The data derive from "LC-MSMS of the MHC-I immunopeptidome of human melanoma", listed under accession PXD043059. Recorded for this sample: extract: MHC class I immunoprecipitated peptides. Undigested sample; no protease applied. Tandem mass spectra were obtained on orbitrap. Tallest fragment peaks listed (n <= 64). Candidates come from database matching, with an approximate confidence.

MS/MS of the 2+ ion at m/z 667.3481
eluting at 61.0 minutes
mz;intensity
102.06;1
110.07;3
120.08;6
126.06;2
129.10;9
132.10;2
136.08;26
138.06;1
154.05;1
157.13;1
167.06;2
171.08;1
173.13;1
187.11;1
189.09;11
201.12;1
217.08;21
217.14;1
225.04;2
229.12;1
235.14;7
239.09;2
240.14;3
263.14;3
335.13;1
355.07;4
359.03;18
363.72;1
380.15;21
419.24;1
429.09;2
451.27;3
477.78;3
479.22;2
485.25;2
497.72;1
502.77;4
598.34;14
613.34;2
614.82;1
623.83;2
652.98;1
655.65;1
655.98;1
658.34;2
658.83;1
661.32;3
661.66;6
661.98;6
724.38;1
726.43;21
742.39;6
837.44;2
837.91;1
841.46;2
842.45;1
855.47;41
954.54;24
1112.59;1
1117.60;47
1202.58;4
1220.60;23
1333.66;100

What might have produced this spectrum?
SEYVEKFYRI
Chance of being right: 90%

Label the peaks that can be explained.
imm(E)	102.06
imm(F)	120.08
y1	132.10
imm(Y)	136.08
a2	189.09
int(VE-28)	201.12
b2	217.08
int(VE)	229.12
int(YV-28)	235.14
int(YV)	263.14
y5^2	363.72
b3	380.15
y6-18^2	419.24
y3	451.27
y7^2	477.78
b4	479.22
y4	598.34
y9-18^2	614.82
y9^2	623.83
p-18^2	658.34
p-17^2	658.83
y5	726.43
y6	855.47
y7	954.54
y8	1117.60
b9	1202.58

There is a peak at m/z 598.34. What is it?
The ion y4 accounts for m/z 598.34: the last 4 residues (FYRI), charge 1+.

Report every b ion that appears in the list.
b2, b3, b4 and b9.

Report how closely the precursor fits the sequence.
The calculated m/z comes out at 667.3430, for an error of +7.7 ppm.

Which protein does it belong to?
DNA repair protein RAD50 (RAD50, Q92878), residues 1280 to 1289.